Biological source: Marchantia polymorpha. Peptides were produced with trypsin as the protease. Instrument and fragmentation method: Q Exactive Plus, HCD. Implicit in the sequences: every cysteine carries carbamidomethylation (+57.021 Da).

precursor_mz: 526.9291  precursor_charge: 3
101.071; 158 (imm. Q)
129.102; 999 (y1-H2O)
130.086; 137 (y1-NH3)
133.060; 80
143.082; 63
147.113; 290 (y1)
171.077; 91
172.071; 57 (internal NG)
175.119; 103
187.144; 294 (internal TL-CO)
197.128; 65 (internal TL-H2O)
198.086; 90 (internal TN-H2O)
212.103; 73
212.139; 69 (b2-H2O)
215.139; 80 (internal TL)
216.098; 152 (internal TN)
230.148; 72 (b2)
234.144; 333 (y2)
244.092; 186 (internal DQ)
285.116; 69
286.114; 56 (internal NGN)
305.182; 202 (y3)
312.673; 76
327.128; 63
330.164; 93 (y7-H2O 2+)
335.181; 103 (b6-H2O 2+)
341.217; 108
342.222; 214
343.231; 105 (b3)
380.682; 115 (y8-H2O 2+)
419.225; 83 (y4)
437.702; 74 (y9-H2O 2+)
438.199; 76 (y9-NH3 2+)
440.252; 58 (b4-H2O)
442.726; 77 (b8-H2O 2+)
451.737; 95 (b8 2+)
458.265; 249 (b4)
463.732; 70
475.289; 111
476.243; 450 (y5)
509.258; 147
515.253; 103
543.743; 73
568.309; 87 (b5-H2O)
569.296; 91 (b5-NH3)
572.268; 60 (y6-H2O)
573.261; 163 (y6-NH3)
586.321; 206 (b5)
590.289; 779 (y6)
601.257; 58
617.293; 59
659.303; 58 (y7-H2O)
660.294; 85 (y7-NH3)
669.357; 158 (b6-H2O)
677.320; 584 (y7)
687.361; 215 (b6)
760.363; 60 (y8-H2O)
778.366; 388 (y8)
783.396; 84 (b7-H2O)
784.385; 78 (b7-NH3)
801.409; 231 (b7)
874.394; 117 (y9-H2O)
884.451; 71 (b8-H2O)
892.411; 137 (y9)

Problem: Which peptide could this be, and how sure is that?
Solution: KTLDQTNTSNGNASK [confident, 99%]

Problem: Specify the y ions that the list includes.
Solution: y1, y2, y3, y4, y5, y6, y7, y8 and y9.